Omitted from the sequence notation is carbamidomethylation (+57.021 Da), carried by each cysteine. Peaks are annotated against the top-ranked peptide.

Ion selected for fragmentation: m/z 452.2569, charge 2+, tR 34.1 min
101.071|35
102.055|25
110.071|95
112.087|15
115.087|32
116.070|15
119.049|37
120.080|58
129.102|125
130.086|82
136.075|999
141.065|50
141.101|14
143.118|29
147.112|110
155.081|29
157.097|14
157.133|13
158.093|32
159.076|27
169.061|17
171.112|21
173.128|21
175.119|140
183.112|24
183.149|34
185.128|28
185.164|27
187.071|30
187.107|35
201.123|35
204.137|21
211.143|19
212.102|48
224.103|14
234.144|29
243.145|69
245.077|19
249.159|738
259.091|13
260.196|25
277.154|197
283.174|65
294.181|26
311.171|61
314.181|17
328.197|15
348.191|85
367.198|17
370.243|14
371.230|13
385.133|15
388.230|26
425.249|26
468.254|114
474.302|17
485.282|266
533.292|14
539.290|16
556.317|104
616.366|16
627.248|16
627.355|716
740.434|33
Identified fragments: [(175.119, "y1 +R"), (388.230, "y4 +GGV"), (485.282, "y5 +P"), (243.145, "y5^2"), (556.317, "y6 +A"), (627.355, "y7 +A"), (314.181, "y7^2"), (740.434, "y8 +I"), (277.154, "b2 +YI"), (348.191, "b3 +A"), (158.093, "y1-NH3"), (468.254, "y5-NH3"), (539.290, "y6-NH3"), (249.159, "a2"), (129.102, "int. GV-CO"), (155.081, "int. PG"), (157.097, "int. GV"), (157.133, "int. IA-CO"), (185.128, "int. IA"), (212.102, "int. PGG"), (311.171, "int. PGGV"), (112.087, "Imm-R-NH3"), (136.075, "Imm-Y")]
Sequence: YIAAPGGVR
Assignment confidence: 0.99
Alternative assignments: none in contention
Modified residues: none | Theoretical neutral mass: 902.4974 Da | Mass error: +2.0 ppm | Bonds covered: 6 of 8 | Measured neutral mass: 902.499 Da

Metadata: Proteins were cut into peptides with trypsin. MS2 spectra: HCD, acquired on Q Exactive.